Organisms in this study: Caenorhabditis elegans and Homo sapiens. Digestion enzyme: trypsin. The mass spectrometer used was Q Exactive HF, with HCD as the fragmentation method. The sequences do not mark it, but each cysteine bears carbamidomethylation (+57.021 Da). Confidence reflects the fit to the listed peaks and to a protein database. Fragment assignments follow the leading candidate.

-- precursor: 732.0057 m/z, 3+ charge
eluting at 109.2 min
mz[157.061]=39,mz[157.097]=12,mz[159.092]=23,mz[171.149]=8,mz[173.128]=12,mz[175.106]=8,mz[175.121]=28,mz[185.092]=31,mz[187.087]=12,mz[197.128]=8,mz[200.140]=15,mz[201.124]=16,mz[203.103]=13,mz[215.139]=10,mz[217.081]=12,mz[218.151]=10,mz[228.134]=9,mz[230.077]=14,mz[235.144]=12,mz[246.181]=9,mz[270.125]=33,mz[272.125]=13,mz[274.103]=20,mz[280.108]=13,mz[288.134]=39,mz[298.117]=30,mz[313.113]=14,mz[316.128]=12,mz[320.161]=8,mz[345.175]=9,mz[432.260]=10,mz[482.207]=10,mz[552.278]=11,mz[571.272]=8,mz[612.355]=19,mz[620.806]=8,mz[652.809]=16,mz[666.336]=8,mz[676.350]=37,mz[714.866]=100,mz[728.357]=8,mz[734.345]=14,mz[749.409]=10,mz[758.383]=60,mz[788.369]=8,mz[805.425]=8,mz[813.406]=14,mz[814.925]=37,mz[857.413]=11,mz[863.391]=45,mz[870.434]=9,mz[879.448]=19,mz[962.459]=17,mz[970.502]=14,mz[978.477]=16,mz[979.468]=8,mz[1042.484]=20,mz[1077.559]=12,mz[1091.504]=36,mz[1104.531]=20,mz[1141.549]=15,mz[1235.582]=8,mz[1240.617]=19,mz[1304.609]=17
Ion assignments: 159.092 = W immonium; 246.181 = y2; 272.125 = internal-DGV; 274.103 = internal-TDG; 288.134 = a2; 298.117 = b2-H2O; 316.128 = b2; 320.161 = internal-GVY; 432.260 = y3; 571.272 = y9++; 620.806 = y10-CH4SO++; 652.809 = y10++; 676.350 = y5; 749.409 = y6-CH4SO; 788.369 = y13++; 813.406 = y6; 978.477 = y8-CH4SO; 1042.484 = y8; 1141.549 = y9; 1240.617 = y10-CH4SO; 1304.609 = y10
Hits:
* EWTTTDGVYVNDHPM[Oxidation]WVK (0.99)
Explained intensity: 30%
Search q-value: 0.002
Protein match: Apyrase apy-1 (apy-1, Q19202)
Protein positions: 183-200